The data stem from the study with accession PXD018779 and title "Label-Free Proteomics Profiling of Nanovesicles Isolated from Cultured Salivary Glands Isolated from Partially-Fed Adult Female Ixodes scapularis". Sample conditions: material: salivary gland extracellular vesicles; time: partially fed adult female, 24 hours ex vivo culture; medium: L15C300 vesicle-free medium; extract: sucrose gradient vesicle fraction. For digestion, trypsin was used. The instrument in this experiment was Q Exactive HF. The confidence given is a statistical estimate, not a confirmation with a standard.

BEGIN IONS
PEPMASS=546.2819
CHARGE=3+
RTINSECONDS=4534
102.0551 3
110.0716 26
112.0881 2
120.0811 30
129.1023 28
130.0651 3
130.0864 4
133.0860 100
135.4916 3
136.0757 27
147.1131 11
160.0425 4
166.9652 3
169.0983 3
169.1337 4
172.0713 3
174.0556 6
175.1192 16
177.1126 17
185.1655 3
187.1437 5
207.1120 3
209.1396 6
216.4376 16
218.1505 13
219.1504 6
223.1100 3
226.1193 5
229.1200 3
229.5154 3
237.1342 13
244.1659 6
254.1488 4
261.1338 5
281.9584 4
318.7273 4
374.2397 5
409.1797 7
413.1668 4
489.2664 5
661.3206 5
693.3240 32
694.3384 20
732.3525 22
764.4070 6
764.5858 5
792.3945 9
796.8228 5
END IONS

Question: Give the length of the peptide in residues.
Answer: It contains 17 residues.

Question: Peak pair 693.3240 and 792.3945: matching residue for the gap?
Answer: The step is 99.0705; valine (V) has residue mass 99.0684 and matches it.

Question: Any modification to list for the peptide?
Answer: No.

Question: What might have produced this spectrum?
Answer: HVGDLGNVIAGDDGVAK, firm, 99%

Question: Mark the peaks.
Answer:
693.32: b7
129.10: y1-H2O
110.07: imm H
732.35: y8
218.15: y2
237.13: b2
147.11: y1
792.39: b8
409.18: b4
764.41: a8
209.14: a2
489.27: y5
661.32: y7
374.24: y4
130.09: y1-NH3

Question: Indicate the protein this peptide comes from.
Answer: superoxide dismutase (A0A4D5S5U8), residues 86 to 102; the same sequence is also encoded elsewhere (other genes: 3).